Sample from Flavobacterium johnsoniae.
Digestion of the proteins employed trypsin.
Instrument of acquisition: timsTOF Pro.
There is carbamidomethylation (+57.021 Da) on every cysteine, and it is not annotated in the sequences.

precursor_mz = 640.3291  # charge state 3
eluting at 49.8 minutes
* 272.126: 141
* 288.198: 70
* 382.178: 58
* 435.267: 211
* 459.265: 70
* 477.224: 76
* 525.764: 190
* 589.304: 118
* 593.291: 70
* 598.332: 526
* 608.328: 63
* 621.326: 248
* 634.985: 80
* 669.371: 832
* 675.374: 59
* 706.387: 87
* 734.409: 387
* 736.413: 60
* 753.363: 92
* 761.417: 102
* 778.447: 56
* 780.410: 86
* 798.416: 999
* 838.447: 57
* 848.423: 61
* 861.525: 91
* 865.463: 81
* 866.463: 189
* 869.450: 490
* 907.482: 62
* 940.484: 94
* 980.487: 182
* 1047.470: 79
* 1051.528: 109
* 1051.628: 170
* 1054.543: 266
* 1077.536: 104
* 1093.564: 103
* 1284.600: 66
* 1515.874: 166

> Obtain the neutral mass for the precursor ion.
1917.965 Da, which is the difference m/z − 1.00728 multiplied by 3.

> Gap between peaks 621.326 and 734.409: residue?
For a gap of 113.083, the match is leucine or isoleucine (L/I), with residue mass 113.084.

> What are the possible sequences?
SKEIYLMNAAEAYFLR
Chance of being right: 99%

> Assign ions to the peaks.
288.20: y2
435.27: y3
598.33: y4
669.37: y5
798.42: y6
869.45: y7
940.48: y8
1054.54: y9
593.29: y10++
621.33: b5
734.41: b6
865.46: b7
525.76: b9++
780.41: y6-H2O
907.48: y15-H2O++
848.42: b7-NH3
272.13: internal AAE
382.18: internal AYF

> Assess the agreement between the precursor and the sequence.
Against the calculated m/z of 640.3292, the error is -0.2 ppm.

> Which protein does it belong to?
Susd and RagB outer membrane lipoprotein (SAMN05444388_10227, A0A1M5IBB6), residues 342 to 357.